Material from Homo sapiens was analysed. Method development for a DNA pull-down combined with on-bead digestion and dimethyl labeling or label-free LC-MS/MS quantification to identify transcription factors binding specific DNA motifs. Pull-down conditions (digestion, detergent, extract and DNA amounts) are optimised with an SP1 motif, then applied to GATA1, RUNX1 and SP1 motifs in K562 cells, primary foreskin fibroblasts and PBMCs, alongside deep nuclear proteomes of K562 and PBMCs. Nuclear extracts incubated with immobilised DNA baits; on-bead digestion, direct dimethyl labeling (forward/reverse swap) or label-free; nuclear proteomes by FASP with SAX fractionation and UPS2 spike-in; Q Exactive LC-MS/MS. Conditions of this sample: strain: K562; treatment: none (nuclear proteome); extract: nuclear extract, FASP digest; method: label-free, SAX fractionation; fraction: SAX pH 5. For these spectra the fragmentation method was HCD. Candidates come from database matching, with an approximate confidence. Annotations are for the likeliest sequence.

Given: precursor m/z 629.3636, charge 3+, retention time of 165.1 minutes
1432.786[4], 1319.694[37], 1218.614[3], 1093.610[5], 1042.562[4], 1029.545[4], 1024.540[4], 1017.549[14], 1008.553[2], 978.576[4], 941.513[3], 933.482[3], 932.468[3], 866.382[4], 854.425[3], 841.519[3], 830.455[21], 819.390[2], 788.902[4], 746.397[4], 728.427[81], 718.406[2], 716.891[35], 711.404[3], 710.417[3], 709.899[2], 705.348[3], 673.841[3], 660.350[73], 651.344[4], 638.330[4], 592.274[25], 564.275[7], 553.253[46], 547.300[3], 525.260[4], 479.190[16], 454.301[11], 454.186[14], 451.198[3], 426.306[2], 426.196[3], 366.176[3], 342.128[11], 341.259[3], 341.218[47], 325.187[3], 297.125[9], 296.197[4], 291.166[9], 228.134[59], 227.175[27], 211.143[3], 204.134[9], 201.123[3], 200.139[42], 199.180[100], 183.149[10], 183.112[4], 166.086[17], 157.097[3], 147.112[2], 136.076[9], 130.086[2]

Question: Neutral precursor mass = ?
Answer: 1885.069 Da [(m/z − 1.00728) × 3].

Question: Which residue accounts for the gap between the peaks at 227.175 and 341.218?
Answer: The gap comes to 114.043. The residue that fits is asparagine (N), residue mass 114.043.

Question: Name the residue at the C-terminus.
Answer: K = lysine.

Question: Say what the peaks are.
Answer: a2 = 199.180, y7 = 728.427, y12++ = 660.350, internal IN = 228.134, b3 = 341.218, internal IN-CO = 200.139, y12 = 1319.694, y13++ = 716.891, b2 = 227.175, internal PEDHI = 592.274, y15++ = 830.455, internal PEDH = 479.190, b4 = 454.301, internal PED = 342.128, internal IP-CO = 183.149, y3 = 291.166, y2 = 204.134, internal LS-H2O = 183.112, y13 = 1432.786, y12-H2O++ = 651.344, y9 = 978.576, y10++ = 547.300, y8 = 841.519, internal PLN = 325.187, internal DHI = 366.176, internal LS = 201.123, y7-H2O = 710.417, internal IP = 211.143, y7-NH3 = 711.404, y1-NH3 = 130.086, y1 = 147.112, a4 = 426.306

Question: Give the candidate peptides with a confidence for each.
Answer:
1) LINIIPEDHIPLNLSGK (confidence 99%)

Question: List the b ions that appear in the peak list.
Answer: b2, b3 and b4.